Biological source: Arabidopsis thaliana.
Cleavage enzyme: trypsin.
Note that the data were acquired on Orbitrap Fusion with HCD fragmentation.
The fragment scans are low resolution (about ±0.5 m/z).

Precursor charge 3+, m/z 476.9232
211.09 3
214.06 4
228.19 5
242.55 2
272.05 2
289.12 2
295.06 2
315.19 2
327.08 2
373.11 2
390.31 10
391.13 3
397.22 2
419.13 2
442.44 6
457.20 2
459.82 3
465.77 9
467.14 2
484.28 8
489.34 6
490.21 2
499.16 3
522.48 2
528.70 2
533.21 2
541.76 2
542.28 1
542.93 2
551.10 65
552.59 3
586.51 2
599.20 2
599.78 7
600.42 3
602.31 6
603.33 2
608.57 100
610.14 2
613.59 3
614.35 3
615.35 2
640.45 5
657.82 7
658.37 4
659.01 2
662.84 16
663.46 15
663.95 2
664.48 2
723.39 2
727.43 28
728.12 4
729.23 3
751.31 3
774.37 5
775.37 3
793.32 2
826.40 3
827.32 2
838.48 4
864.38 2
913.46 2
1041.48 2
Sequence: NVDGLRGDIVTNR
Probability correct: 0.99
Chemical formula: C58H101N21O21
Calculated monoisotopic mass: 1427.7481 Da
Precursor error: -0.2 ppm
Matched intensity: 56%
Bond coverage: 9 of 12
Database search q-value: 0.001
Precursor neutral mass: 1427.748 Da
Peptide ends: one end was not made by the enzyme
Interpreted peaks: 214.06 b2+; 289.12 y2+; 390.31 y3+; 391.13 y3+ isotope; 465.77 y8++; 489.34 y4+; 490.21 y4+ isotope; 499.16 b5+; 551.10 y10++; 602.31 y5+; 603.33 y5+ isotope; 608.57 y11++; 657.82 y12++; 774.37 y7+; 775.37 y7+ isotope; 913.46 y8-NH3+